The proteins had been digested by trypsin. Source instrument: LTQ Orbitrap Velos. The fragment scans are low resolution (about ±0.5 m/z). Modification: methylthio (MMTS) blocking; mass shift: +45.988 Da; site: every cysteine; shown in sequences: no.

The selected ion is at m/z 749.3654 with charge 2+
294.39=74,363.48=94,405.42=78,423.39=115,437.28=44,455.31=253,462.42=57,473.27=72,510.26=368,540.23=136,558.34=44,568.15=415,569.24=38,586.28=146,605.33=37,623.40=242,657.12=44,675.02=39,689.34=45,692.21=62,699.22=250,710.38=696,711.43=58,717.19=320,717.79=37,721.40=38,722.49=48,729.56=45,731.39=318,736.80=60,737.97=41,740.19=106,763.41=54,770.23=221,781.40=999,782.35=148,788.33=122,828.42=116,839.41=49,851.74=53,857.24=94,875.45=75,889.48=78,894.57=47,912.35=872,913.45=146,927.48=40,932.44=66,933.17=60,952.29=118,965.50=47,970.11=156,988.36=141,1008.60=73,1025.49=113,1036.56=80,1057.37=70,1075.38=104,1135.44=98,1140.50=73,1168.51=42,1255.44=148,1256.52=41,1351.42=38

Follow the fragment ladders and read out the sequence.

Taking the precursor at m/z 749.3654 with its charge of 2+, we get a neutral mass of 1496.716 Da.

y series | from C-terminus | start H2O + H+ (19.018):
y? 423.39: +404.37 = a gap, not read here
y? 510.26: +86.87 = S
y? 623.40: +113.14 = L/I
y? 710.38: +86.98 = S
y? 781.40: +71.02 = A
y? 912.35: +130.95 = M
y? 1025.49: +113.14 = L/I
y? 1140.50: +115.01 = D
y? 1255.44: +114.94 = D
The whole peptide (MH+) lies 242.28 above the last y ion, matching a gap that may be E + L/I, or K/Q + N (this step gives no order)

b ladder, starting at 1.007 for a proton, read from the N-terminus:
b? 473.27: +472.26 = a gap, not read here
b? 586.28: +113.01 = L/I
b? 717.19: +130.91 = M
b? 788.33: +71.14 = A
b? 875.45: +87.12 = S
b? 988.36: +112.91 = L/I
b? 1075.38: +87.02 = S
Remaining mass between the last b ion and MH+ - H2O: 404.33 = a gap, not read here

Putting the steps together: (242.28 Da)DDLMASLS(404.37 Da). This is not a full sequence. Each L may be isoleucine.

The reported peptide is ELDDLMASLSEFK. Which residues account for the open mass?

The gap of 242.28 is EL, calculated 242.127.
The gap of 404.37 is EFK, calculated 404.206.
Its calculated mass is 1496.707 Da, and the precursor gives 1496.716.

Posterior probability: 0.90
Peak labels: 423.39 y3 +EFK | 510.26 y4 +S | 623.40 y5 +L | 710.38 y6 +S | 781.40 y7 +A | 912.35 y8 +M | 1025.49 y9 +L | 1140.50 y10 +D | 1255.44 y11 +D | 473.27 b4 | 586.28 b5 +L | 717.19 b6 +M | 788.33 b7 +A | 875.45 b8 +S | 988.36 b9 +L | 1075.38 b10 +S | 605.33 y5-H2O | 692.21 y6-H2O | 763.41 y7-H2O | 1008.60 y9-NH3 | 455.31 b4-H2O | 568.15 b5-H2O | 699.22 b6-H2O | 770.23 b7-H2O | 857.24 b8-H2O | 1057.37 b10-H2O | 558.34 a5 | 689.34 a6 | 740.19 p-H2O++ | 569.24 b5-H2O M+1 | 711.43 y6 M+1 | 782.35 y7 M+1 | 913.45 y8 M+1 | 1256.52 y11 M+1